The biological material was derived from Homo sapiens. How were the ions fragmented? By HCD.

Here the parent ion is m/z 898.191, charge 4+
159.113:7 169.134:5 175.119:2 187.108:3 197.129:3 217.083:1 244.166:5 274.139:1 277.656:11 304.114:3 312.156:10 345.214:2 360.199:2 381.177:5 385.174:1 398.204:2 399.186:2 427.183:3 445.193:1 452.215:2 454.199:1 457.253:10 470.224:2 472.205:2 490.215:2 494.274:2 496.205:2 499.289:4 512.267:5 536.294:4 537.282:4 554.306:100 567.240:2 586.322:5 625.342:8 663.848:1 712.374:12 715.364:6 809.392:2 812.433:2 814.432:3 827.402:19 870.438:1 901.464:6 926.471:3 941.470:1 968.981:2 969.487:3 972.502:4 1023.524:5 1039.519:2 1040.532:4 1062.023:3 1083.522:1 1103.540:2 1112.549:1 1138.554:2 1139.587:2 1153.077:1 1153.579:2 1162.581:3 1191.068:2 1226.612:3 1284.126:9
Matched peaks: y(1) 175.119 | y(3) 360.199 | y(4) 457.253 | y(5) 554.306 | y(5)^2+ 277.656 | y(6) 625.342 | y(7) 712.374 | y(8) 827.402 | y(9) 926.471 | y(10) 1023.524 | y(10)^2+ 512.267 | y(11) 1138.554 | b(2) 187.108 | b(3) 274.139 | b(5) 490.215 | b(18)^2+ 968.981 | b(19)^2+ 1062.023 | b(20)^2+ 1112.549 | b(22)^2+ 1226.612 | b(23)^2+ 1284.126 | y(5)-NH3 537.282 | y(8)-H2O 809.392 | b(4)-H2O 385.174 | b(5)-H2O 472.205 | b(20)-H2O^2+ 1103.540 | b(21)-H2O^2+ 1153.077 | a(2) 159.113 | internal PV-CO 169.134 | internal PV 197.129 | internal SE 217.083 | internal SES 304.114 | internal DPV 312.156 | internal PVDS 399.186 | internal DPVD 427.183 | internal TVED 445.193 | internal PVDSA 470.224 | b(18)^2+ isotope 969.487 | b(21)-H2O^2+ isotope 1153.579
Leading candidate: SVSESPFFSPIHLHSNVAWTVEDPVDSAPPGQR - confident
Calculated mass: 3588.7274 Da
Explained intensity: 78%
Cleavages seen: 16 of 32
Source protein: Mitotic interactor and substrate of PLK1 (MISP, Q8IVT2)
Measured neutral mass: 3588.735 Da
Stretches of unproven order: S1-V2, E4-S5, P6-A18, V21-E22, G31-Q32
Likely also present: AVPTWASVQVVDDPGSLASVESPGTPK (3+), giving y(2) 244.166 | y(3) 345.214 | y(5) 499.289 | y(6) 586.322 | y(7) 715.364 | b(8) 812.433 | y(8) 814.432 | y(9) 901.464 | y(10) 972.502